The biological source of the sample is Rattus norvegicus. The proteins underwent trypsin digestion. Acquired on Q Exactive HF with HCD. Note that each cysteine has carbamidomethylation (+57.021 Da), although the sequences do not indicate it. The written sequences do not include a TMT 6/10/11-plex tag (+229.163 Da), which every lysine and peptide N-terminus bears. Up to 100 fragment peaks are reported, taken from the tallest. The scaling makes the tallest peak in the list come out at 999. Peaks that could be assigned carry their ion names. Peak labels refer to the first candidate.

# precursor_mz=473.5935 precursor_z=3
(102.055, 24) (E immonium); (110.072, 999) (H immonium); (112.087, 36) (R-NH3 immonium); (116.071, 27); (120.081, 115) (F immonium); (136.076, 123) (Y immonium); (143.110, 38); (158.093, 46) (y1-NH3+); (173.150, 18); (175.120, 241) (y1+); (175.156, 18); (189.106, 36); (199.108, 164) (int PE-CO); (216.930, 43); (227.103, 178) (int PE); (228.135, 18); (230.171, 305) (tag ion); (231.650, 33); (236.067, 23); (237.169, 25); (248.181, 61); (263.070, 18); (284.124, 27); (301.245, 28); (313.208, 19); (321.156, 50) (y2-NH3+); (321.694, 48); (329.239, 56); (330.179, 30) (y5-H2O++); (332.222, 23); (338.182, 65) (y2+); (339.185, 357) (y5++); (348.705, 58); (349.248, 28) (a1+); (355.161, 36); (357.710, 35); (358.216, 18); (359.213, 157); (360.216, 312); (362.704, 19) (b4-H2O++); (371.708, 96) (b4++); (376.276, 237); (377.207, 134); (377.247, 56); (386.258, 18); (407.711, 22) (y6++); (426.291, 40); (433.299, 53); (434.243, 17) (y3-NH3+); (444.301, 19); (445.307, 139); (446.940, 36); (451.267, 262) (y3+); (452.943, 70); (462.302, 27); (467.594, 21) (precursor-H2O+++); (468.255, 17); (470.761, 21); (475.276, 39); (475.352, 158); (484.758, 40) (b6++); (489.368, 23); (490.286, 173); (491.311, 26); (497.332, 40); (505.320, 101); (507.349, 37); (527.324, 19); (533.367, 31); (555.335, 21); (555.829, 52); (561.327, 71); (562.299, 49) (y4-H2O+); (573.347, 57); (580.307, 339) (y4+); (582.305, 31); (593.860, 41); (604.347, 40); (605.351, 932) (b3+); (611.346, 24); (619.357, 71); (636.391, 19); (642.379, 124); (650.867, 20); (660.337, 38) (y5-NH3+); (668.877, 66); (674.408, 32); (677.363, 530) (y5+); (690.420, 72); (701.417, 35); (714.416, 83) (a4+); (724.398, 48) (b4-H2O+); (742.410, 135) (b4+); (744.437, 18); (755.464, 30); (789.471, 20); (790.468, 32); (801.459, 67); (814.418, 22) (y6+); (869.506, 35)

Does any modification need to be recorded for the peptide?
Modifications to report: none.

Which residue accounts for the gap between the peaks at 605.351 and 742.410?
They sit 137.059 apart, and that matches histidine (H) (residue mass 137.059).

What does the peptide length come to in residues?
Residues: 9.

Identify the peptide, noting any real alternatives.
#1 FLDHPEIYR 99%